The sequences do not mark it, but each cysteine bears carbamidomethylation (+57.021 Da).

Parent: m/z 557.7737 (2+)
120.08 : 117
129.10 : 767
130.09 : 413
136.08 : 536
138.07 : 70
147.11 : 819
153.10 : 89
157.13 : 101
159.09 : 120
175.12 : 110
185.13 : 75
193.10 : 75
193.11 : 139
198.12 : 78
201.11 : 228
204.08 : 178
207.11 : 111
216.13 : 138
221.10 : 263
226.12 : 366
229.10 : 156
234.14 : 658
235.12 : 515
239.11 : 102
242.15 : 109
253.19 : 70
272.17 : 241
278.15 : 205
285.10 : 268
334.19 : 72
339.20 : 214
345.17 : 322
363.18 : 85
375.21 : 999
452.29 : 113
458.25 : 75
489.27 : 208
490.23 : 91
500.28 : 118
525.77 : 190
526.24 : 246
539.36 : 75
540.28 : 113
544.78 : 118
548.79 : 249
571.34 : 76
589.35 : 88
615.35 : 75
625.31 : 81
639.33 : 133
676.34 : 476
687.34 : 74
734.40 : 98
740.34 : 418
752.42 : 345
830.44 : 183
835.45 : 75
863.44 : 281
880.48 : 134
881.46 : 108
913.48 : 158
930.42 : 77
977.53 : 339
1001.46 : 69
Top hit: HM[Oxidation]LQVDPMK
Estimated probability: 99%
Modifications: oxidation on M2; Formula: C47H79N13O14S2; Calculated mass: 1113.5311 Da; Bond coverage: 6 of 8; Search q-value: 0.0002; Measured neutral mass: 1113.533 Da; Order not shown by the fragments: H1-M2, L3-Q4
Assigned peaks: y3 at 375.21; y1 at 147.11; y1-H2O at 129.10; b6-CH4SO at 676.34; b6 at 740.34; y1-NH3 at 130.09; b2 at 285.10; b2-CH4SO at 221.10; b4 at 526.24; y2 at 278.15; precursor-CH4SO^2 at 525.77; y7 at 830.44; y8-CH4SO at 913.48; y4 at 490.23; b5 at 625.31; b3-CH4SO at 334.19
Apparently also in the isolation window: HPQLLYESK (2+, m/z 557.80): y2 at 234.14; b2 at 235.12; y3 at 363.18; b5 at 589.35; y5 at 639.33; y6 at 752.42; y7 at 880.48; y8 at 977.53

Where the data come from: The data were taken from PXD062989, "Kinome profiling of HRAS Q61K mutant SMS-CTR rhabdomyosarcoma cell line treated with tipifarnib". The specimen is from Homo sapiens. Sample conditions: strain: SMS-CTR; material: rhabdomyosarcoma cell line; genotype: HRAS Q61K mutant; extract: multiplexed kinase inhibitor bead enrichment. Protein digestion was performed with trypsin. Spectra from Q Exactive HF, fragmentation method HCD.